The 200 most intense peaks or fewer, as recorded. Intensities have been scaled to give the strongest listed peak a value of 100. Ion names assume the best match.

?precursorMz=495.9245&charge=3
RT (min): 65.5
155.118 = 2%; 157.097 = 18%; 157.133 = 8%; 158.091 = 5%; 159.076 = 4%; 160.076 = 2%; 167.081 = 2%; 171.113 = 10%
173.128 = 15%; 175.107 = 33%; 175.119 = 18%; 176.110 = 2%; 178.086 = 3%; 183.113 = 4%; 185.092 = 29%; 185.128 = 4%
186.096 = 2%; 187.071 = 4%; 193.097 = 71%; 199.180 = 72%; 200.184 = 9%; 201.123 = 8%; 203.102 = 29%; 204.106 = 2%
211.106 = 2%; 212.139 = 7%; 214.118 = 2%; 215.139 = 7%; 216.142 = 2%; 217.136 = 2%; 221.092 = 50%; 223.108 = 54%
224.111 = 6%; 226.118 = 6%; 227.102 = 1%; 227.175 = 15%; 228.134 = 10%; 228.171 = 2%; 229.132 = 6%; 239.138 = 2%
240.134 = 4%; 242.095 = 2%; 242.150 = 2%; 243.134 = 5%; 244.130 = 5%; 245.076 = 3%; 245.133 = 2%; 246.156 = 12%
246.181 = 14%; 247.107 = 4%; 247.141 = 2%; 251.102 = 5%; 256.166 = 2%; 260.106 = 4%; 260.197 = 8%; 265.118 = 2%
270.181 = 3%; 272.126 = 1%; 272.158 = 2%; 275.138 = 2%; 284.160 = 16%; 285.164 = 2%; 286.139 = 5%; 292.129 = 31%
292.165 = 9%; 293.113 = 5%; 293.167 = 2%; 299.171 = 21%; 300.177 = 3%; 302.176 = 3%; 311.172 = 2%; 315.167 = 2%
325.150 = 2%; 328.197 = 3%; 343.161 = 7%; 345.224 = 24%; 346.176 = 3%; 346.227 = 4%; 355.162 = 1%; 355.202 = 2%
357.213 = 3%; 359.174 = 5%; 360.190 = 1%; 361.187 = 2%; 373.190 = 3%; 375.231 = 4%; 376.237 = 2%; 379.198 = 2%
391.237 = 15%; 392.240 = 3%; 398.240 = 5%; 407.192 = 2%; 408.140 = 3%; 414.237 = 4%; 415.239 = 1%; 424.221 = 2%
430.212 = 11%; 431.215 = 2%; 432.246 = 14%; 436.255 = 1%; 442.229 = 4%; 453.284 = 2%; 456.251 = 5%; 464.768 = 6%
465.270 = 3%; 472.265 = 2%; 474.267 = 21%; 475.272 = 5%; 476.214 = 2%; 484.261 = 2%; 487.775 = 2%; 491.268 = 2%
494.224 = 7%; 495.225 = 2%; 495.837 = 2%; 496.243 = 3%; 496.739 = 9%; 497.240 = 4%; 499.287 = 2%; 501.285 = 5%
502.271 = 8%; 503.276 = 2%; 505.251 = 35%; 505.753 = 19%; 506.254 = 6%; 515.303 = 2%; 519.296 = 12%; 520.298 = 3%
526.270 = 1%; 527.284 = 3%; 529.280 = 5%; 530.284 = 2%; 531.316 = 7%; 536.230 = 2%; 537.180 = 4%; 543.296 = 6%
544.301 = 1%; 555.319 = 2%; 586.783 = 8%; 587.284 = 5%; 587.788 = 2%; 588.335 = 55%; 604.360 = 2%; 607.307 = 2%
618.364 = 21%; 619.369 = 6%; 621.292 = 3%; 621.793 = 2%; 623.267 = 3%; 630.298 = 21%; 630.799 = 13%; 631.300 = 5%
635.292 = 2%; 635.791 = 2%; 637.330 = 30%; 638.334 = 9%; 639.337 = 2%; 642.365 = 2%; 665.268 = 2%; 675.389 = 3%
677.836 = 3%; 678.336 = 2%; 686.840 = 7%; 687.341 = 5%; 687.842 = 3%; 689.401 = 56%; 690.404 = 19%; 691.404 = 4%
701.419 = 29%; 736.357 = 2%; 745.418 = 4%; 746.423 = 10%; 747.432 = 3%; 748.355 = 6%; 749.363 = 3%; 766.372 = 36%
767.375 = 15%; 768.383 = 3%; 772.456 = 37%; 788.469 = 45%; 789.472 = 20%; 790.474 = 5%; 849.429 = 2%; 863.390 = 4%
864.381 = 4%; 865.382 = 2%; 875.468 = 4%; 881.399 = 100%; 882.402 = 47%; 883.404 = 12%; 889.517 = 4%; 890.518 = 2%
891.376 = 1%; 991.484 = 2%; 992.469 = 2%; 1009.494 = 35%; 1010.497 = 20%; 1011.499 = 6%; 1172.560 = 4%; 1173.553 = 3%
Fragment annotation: 158.091 [y1-NH3]; 175.119 [y1]; 199.180 [a2]; 200.184 [a2 isotope]; 227.175 [b2]; 229.132 [y2-NH3]; 246.156 [y2]; 328.197 [y3-NH3]; 345.224 [y3]; 346.227 [y3 isotope]; 361.187 [int. SYK-H2O]; 379.198 [int. SYK]; 407.192 [int. YKD]; 408.140 [int. DEY]; 474.267 [y4]; 475.272 [y4 isotope]; 494.224 [int. SYKD]; 495.225 [int. SYKD isotope]; 505.251 [y8 2+]; 505.753 [y8 2+ isotope]; 506.254 [y8 2+ 2nd isotope]; 537.180 [int. DEYE]; 586.783 [y9 2+]; 587.284 [y9 2+ isotope]; 587.788 [y9 2+ 2nd isotope]; 588.335 [b5-NH3]; 621.292 [y10-H2O 2+]; 621.793 [y10-H2O 2+ isotope]; 630.298 [y10 2+]; 630.799 [y10 2+ isotope]; 631.300 [y10 2+ 2nd isotope]; 637.330 [y5]; 638.334 [y5 isotope]; 639.337 [y5 2nd isotope]; 677.836 [y11-H2O 2+]; 678.336 [y11-H2O 2+ isotope]; 686.840 [y11 2+]; 687.341 [y11 2+ isotope]; 687.842 [y11 2+ 2nd isotope]; 748.355 [y6-H2O]; 749.363 [y6-H2O isotope]; 766.372 [y6]; 767.375 [y6 isotope]; 768.383 [y6 2nd isotope]; 849.429 [b7]; 863.390 [y7-H2O]; 864.381 [y7-NH3]; 865.382 [y7-NH3 isotope]; 881.399 [y7]; 882.402 [y7 isotope]; 883.404 [y7 2nd isotope]; 991.484 [y8-H2O]; 992.469 [y8-NH3]; 1009.494 [y8]; 1010.497 [y8 isotope]; 1011.499 [y8 2nd isotope]; 1172.560 [y9]
Peptide call: LLSYKDEYEVAR
Confidence: 99%
Elemental formula: C67H104N16O22
Bonds covered: 11 of 11
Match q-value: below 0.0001
Observed mass: 1484.752 Da
Probably mixed in: GYALGVGEVK, charge 2, m/z 496.77; its peaks: 221.092 [b2]; 246.181 [y2]; 292.129 [b3]; 432.246 [y4]; 531.316 [y5]; 701.419 [y7]; 772.456 [y8]

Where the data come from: The study's record names Alteromonas macleodii and Ruegeria pomeroyi DSS-3. The sample was digested using trypsin. The spectra were recorded on Orbitrap Fusion.